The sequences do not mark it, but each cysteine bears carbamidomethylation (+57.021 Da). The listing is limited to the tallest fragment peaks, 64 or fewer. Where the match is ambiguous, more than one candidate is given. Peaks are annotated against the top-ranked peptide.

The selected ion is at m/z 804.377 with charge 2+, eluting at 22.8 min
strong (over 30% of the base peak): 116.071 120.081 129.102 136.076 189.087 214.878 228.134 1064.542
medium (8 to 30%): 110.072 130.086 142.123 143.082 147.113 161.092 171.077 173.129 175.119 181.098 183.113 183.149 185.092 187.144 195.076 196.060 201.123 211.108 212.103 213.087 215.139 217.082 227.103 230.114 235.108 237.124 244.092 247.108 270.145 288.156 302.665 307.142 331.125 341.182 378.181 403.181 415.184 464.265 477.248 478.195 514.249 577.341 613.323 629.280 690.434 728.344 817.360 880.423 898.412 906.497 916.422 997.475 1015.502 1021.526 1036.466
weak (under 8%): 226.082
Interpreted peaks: 116.071: y(1); 230.114: y(2); 189.087: b(2); 288.156: b(3); 403.181: b(4); 817.360: b(8); 916.422: b(9); 1015.502: b(10); 212.103: y(2)-H2O; 213.087: y(2)-NH3; 171.077: b(2)-H2O; 270.145: b(3)-H2O; 898.412: b(9)-H2O; 997.475: b(10)-H2O; 161.092: a(2); 331.125: int SEN; 415.184: int PSTE; 478.195: int FSEN; 514.249: int PSTEV; 613.323: int PSTEVV; 120.081: imm. F
ID: STVDPSTEVVFSENP [0.99]
PTMs: none | Monoisotopic mass: 1606.7362 Da | Explained intensity: 38% | Protein: Beta-glucosidase (LOC100822901, I1GNA2) | Specificity: one end was not made by the enzyme | Stretches of unproven order: S1-T2, P5-E8, F11-E13

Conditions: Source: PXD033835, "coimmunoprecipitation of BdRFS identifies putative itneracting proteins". The sample material stems from Brachypodium distachyon. Recorded for this sample: material: leaf; health: healthy; extract: co-immunoprecipitation eluate, in-gel trypsin digest. The proteins had been digested by trypsin. Instrument: Q Exactive HF; fragmentation: HCD.